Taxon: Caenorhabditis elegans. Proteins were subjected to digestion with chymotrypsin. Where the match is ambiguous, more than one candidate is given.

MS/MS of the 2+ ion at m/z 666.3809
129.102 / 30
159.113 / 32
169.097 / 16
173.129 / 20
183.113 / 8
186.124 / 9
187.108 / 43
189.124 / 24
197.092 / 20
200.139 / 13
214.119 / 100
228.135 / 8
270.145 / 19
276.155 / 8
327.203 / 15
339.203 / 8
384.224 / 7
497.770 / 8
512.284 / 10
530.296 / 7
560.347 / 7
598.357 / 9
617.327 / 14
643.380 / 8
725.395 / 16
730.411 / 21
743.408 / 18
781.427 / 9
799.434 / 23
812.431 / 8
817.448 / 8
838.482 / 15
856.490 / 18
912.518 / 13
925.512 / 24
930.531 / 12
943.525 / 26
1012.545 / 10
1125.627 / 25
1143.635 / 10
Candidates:
  VNLGGSKSISISVA (prob. 0.99)
Mods: none
Formula: C57H102N16O20
Monoisotopic mass: 1330.7456 Da
Intensity explained: 66%
Bonds covered: 8 of 13
Protein match: Keratin, type II cytoskeletal 1 (KRT1, P04264)
Specificity: one end was not made by the enzyme
Residues the ladder does not order: V1-N2, G5-S8, V13-A14
Marked peaks: int SV-CO (159.113) | int SV-H2O (169.097) | a2 (186.124) | int SV (187.108) | y2 (189.124) | b2-NH3 (197.092) | int NL-CO (200.139) | b2 (214.119) | int NL (228.135) | y3 (276.155) | b3 (327.203) | b4 (384.224) | b8-H2O (725.395) | b8 (743.408) | b9-H2O (838.482) | b9 (856.490) | b10-H2O (925.512) | y10-H2O (930.531) | b10 (943.525) | b12-H2O (1125.627) | b12 (1143.635)